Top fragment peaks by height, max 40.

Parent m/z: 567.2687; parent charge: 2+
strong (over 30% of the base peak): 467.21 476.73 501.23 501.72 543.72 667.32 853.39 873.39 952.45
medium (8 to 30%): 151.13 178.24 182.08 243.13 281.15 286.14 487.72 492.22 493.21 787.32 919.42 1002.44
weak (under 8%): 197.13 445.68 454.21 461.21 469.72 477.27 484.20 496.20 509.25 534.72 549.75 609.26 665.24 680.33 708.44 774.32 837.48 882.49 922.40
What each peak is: {"y_1": 182.08, "y_2": 281.15, "internal-VGE": 286.14, "b_4": 454.21, "y_4": 467.21, "b_6": 667.32, "y_6": 680.33, "b_8": 853.39, "b_9": 952.45}
Sequences that fit: {"MPPQNVGEVY": 0.90}
Modified residues: none; Chemical formula: C50H76N12O16S; Monoisotopic mass: 1132.5223 Da; Intensity explained: 42%; Bonds covered: 4 of 9; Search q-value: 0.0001; Protein match: Adenylosuccinate synthetase isozyme 2 (ADSS2, P30520); Taxon: Homo sapiens; Precursor neutral mass: 1132.523 Da; Order taken from the database: M1-Q4, N5-V6, G7-E8

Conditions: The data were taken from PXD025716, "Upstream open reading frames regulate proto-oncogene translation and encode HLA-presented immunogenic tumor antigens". The sample material stems from Homo sapiens. Conditions of this sample: material: CD34-enriched hematopoietic progenitor cells from mobilized blood; clinical group: benign (no hematological malignancy); extract: HLA class I peptides (W6/32 immunoaffinity); method: nano-LC-MS/MS, Orbitrap Fusion Lumos, CID, positive. Prep note: protease digestion skipped. MS/MS fragmentation: CID.